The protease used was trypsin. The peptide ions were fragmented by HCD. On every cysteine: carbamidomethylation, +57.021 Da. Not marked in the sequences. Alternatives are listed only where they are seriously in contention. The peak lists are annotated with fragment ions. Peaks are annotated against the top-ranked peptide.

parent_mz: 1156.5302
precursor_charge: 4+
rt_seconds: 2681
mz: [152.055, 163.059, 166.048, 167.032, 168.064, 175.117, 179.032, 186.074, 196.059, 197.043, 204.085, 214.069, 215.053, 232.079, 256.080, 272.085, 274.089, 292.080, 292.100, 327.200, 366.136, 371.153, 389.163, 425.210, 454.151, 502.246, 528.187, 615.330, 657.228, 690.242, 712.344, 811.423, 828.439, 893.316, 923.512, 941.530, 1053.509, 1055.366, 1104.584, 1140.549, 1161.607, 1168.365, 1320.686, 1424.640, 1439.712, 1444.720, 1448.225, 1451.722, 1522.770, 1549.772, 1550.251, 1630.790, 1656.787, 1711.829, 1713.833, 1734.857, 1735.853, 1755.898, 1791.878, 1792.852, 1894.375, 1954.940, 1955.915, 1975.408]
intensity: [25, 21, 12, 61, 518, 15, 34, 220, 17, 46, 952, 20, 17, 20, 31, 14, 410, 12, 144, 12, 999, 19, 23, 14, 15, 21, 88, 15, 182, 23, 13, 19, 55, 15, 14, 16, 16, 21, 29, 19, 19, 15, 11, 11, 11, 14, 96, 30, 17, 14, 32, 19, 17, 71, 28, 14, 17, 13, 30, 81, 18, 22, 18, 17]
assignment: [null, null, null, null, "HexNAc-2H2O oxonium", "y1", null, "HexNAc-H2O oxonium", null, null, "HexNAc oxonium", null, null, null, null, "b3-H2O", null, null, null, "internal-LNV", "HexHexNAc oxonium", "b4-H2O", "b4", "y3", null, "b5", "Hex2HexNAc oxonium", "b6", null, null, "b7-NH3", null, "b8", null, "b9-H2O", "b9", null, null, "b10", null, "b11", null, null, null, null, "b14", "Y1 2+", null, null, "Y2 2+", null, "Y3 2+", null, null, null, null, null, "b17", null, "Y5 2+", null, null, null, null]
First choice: SDSVILNVLYGPDAPTISPLNTSYR with an N-glycan of about 1931 Da, composition not settled - 90%
Neutral mass: 4622.092 Da